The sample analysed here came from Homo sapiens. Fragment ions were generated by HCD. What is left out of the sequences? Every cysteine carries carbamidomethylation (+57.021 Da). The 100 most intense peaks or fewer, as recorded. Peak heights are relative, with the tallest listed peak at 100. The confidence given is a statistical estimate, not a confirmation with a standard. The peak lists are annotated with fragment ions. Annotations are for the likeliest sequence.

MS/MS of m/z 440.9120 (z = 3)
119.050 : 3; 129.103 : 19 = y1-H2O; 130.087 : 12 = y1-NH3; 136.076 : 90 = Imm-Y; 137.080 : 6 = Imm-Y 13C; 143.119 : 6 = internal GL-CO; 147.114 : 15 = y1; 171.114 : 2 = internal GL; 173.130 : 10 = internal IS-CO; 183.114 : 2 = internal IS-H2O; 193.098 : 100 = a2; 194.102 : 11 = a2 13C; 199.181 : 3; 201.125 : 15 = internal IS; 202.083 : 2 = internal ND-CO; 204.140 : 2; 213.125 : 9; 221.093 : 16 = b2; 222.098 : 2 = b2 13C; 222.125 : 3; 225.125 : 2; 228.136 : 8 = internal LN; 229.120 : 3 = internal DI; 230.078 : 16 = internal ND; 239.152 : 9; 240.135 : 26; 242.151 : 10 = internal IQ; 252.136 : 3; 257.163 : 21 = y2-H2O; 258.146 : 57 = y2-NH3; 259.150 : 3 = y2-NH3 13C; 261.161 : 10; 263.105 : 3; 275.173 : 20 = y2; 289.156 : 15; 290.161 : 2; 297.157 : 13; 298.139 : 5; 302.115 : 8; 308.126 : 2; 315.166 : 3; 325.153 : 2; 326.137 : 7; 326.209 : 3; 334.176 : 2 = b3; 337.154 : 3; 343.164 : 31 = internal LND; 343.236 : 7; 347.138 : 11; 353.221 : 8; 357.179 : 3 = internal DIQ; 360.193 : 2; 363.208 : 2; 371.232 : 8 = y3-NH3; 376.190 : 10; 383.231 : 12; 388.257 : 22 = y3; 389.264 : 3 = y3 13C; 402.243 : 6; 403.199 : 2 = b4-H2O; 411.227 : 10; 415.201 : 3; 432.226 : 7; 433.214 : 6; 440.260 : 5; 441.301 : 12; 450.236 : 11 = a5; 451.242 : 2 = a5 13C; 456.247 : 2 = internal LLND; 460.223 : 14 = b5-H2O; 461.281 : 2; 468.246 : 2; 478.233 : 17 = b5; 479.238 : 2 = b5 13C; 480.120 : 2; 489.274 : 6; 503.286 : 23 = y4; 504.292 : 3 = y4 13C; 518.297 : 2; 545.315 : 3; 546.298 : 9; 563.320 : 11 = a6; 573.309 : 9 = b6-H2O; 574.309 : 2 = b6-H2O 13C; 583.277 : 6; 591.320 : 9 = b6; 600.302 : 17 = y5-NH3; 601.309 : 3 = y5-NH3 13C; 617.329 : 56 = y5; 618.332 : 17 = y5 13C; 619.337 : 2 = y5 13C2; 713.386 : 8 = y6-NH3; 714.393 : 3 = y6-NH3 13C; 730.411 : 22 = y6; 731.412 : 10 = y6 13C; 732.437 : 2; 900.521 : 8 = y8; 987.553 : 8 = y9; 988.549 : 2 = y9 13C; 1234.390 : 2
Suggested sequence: GYISGLLNDIQK
Chance of being right: 0.99
Error: +4.3 ppm
Matched intensity: 74%
Protein: Serine/threonine-protein kinase PAK 6 (PAK6, Q9NQU5)
Residues: 80-91
Protein's organism: Homo sapiens
Neutral mass: 1319.714 Da
Order taken from the database: G1-Y2